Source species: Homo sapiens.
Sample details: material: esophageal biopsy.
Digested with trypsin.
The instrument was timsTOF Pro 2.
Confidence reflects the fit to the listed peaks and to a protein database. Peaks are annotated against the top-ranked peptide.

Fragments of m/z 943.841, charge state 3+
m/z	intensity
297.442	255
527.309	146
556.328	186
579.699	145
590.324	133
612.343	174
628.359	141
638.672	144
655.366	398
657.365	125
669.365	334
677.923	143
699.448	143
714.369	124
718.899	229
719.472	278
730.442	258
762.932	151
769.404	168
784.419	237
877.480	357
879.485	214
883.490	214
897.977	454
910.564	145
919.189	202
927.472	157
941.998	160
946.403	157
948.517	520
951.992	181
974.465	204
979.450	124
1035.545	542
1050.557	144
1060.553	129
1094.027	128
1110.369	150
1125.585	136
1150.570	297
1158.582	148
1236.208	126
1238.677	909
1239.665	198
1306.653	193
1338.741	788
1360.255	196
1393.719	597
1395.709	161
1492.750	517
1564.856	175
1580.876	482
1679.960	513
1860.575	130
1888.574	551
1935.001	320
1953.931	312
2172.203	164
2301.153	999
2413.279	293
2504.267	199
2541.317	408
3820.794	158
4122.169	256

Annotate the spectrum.
730.442 = y7, 877.480 = y8 +M[Oxidation], 948.517 = y9 +A, 1035.545 = y10 +S, 1150.570 = y11 +D, 1306.653 = y13 +GV, 1393.719 = y14 +S, 1492.750 = y15 +V, 527.309 = b5, 655.366 = b6 +Q, 769.404 = b7 +N, 1125.585 = b11, 1238.677 = b12 +L, 669.365 = b13(2+) +V, 718.899 = b14(2+) +V, 1580.876 = b16 +SG, 1679.960 = b17 +V, 897.977 = b18(2+) +D, 1094.027 = b22(2+), 2413.279 = b24 +LI, 2541.317 = b25 +Q, 1935.001 = b20-H2O

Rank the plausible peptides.
VKAEVQNLGGELVVSGVDSAM[Oxidation]SLIQAAK [very high, 99%]

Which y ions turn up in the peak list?
y7, y8, y9, y10, y11, y13, y14 and y15.

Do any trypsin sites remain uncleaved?
The enzyme failed to cut after K2, giving a count of 1.

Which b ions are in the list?
b5, b6, b7, b11, b12, b13, b14, b16, b17, b18, b22, b24 and b25.

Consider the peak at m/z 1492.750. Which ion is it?
For m/z 1492.750, the assignment is y15: the last 15 residues (VSGVDSAMSLIQAAK), charge 1+.